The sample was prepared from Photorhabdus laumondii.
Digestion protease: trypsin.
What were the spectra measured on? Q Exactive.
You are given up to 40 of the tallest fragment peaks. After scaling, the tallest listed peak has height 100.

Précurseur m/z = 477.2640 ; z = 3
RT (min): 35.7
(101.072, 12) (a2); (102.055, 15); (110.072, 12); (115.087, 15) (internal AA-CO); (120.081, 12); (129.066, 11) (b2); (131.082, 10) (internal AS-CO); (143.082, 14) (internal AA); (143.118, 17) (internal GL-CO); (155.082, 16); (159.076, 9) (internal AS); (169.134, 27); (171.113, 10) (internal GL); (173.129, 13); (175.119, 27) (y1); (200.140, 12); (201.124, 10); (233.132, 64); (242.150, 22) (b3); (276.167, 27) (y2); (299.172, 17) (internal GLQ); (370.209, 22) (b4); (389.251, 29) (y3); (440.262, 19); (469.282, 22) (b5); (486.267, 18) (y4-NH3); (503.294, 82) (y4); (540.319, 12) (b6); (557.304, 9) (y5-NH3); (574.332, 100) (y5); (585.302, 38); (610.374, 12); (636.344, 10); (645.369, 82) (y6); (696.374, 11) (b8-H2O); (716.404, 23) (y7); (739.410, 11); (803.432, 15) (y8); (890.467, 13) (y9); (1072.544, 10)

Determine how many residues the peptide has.
Length: 15 residues.

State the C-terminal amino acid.
It is arginine (R).

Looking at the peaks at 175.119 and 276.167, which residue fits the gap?
The residue mass of threonine (T) is 101.048, which matches the gap of 101.048.

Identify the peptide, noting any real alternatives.
AGLQVASSAAANLTR (99%)
Further peaks fit a co-eluting peptide: M(+15.99)IPGFEEGIVGHK, charge 3, m/z 477.24; its peaks: 440.262 -> y4, 610.374 -> y6, 739.410 -> y7, 1072.544 -> y10